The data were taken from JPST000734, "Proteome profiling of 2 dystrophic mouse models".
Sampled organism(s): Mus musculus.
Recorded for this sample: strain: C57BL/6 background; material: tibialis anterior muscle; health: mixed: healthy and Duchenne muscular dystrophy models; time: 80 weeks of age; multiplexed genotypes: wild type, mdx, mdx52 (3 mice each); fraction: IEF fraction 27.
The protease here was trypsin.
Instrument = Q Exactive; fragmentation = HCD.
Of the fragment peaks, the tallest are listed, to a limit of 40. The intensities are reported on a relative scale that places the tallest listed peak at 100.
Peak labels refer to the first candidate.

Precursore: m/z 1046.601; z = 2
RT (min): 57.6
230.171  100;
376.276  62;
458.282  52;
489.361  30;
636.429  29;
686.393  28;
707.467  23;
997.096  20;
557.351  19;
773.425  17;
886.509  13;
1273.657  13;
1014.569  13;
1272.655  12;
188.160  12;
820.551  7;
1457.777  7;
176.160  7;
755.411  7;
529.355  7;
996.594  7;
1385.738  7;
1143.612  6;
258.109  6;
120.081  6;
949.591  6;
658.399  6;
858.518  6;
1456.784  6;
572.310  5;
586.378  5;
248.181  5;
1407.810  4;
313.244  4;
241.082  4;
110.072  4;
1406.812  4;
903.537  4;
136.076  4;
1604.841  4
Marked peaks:
376.276 y_1 +K[+229.1629]
489.361 y_2 +L
636.429 y_3 +F
707.467 y_4 +A
820.551 y_5 +I
949.591 y_6 +E
1406.812 y_10
458.282 b_1 +[+229.1629]-K[+100.0160]
557.351 b_2 +V
686.393 b_3 +E
773.425 b_4 +S
886.509 b_5 +L
1014.569 b_6 +Q
1143.612 b_7 +E
572.310 b_7++
1272.655 b_8 +E
1385.738 b_9 +I
1456.784 b_10 +A
755.411 b_4-H2O
529.355 a_2
658.399 a_3
858.518 a_5
258.109 int. QE
120.081 Imm-F
230.171 cleaved tag
1273.657 b_8 M+1
1407.810 y_10 M+1
1457.777 b_10 M+1
Call: [+229.1629]-K[+100.0160]VESLQEEIAFLK[+229.1629]
Confidence in the match: 90%
Chemical formula: C90[13C]8H160N18[15N]2O29
Monoisotopic mass: 2091.1869 Da
Share of listed intensity explained: 86%
From protein: Vimentin (Vim, P20152)
Organism: Mus musculus